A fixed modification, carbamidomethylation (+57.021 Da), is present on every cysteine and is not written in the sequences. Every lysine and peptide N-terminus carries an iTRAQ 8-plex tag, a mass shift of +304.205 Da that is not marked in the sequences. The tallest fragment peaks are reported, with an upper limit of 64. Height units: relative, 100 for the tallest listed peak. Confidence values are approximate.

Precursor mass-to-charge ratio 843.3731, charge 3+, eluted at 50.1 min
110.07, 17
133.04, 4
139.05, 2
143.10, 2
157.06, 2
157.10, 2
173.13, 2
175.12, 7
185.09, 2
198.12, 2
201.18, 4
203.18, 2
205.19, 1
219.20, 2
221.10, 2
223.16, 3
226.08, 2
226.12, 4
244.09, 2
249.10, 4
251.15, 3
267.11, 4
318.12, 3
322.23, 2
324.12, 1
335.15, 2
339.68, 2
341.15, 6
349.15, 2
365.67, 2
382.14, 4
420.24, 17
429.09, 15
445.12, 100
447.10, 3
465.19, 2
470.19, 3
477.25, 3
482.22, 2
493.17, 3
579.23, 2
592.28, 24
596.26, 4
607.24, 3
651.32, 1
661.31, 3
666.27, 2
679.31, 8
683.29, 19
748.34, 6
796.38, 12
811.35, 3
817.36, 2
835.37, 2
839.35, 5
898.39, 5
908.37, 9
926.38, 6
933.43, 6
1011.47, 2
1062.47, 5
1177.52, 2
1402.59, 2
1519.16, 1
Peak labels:
| m/z | ion |
|---|---|
| 175.12 | y1 |
| 335.15 | y2 |
| 482.22 | y3 |
| 596.26 | y4 |
| 683.29 | y5 |
| 796.38 | y6 |
| 933.43 | y7 |
| 1062.47 | y8 |
| 1177.52 | y9 |
| 1402.59 | y11 |
| 420.24 | b1 |
| 477.25 | b2 |
| 592.28 | b3 |
| 679.31 | b4 |
| 839.35 | b5 |
| 926.38 | b6 |
| 318.12 | y2-NH3 |
| 465.19 | y3-NH3 |
| 579.23 | y4-NH3 |
| 666.27 | y5-NH3 |
| 661.31 | b4-H2O |
| 908.37 | b6-H2O |
| 651.32 | a4 |
| 811.35 | a5 |
| 898.39 | a6 |
| 157.10 | internal SP-CO |
| 185.09 | internal SP |
| 198.12 | internal PQ-CO |
| 223.16 | internal HL-CO |
| 226.12 | internal PQ |
| 244.09 | internal QD |
| 249.10 | internal EH-H2O |
| 251.15 | internal HL |
| 267.11 | internal EH |
| 341.15 | internal PQD |
| 349.15 | internal SNF |
| 382.14 | internal DEH |
| 470.19 | internal PQDE |
| 607.24 | internal PQDEH |
| 110.07 | imm H |
| 133.04 | imm C(cam) |
Suggested sequence: DGDSCSISPQDEHLSNFCR
P(correct): 99%
Elemental formula: C95[13C]7H158N31[15N]O39S2
Theoretical neutral mass: 2527.1011 Da
Bonds covered: 16 of 18
Measured neutral mass: 2527.097 Da

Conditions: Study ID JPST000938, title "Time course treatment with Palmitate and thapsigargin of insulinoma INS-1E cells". Sample organism: Rattus rattus. Conditions of this sample: material: INS-1E insulinoma cells; strain: INS-1E. Enzyme used for proteolysis: trypsin. Tandem mass spectra were obtained on LTQ Orbitrap Velos by means of HCD fragmentation.